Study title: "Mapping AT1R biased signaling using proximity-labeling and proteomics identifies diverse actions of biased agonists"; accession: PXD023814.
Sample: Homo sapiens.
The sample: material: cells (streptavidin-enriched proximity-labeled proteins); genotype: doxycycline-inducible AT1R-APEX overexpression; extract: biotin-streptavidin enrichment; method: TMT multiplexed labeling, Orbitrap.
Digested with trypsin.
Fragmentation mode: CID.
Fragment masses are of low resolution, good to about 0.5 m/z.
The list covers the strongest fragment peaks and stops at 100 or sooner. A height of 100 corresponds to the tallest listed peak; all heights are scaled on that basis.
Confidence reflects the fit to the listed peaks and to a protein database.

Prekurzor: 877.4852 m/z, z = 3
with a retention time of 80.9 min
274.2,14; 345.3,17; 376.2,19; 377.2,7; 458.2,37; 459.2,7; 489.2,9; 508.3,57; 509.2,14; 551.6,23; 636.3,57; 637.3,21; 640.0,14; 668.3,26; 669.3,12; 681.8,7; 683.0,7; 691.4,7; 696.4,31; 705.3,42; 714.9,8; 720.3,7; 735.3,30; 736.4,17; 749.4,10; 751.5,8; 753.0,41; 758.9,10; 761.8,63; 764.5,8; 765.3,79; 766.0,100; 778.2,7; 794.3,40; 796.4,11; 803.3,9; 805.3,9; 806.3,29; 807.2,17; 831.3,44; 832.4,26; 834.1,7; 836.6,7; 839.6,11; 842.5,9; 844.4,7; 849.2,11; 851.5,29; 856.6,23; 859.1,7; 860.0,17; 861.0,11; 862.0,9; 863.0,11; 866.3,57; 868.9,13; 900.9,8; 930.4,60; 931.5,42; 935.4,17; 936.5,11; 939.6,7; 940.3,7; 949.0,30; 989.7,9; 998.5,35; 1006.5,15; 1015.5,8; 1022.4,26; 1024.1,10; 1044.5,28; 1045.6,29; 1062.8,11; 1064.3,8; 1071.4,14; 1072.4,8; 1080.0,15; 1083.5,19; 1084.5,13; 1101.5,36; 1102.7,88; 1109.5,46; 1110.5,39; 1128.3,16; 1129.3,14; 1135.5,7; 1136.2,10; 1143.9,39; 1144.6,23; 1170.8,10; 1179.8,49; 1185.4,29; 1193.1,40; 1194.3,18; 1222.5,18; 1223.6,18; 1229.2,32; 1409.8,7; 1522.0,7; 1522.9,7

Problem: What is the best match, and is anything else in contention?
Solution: [TMT6plex]-EVPLYVNGPPIISSEAVQYAVR
Confidence: secure

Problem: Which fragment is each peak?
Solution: 274.2 is y2, 345.3 is y3, 458.2 is b2, 459.2 is b2 13C, 508.3 is y4, 509.2 is y4 13C, 636.3 is y5, 637.3 is y5 13C, 668.3 is b4 or y12++, 705.3 is b11++, 735.3 is y6, 736.4 is y6 13C, 761.8 is b12++, 765.3 is y14++, 794.3 is y15++, 806.3 is y7, 807.2 is y7 13C, 831.3 is b5, 832.4 is b5 13C, 839.6 is b14-H2O++, 900.9 is y17++, 930.4 is b6, 931.5 is b6 13C, 935.4 is y8, 936.5 is y8 13C, 939.6 is b16-H2O++, 949.0 is b16++, 998.5 is b17++, 1022.4 is y9, 1044.5 is b7, 1083.5 is b8-H2O, 1101.5 is b8, 1109.5 is y10, 1110.5 is y10 13C, 1143.9 is b19++, 1222.5 is y11, 1522.0 is b12, 1522.9 is b12 13C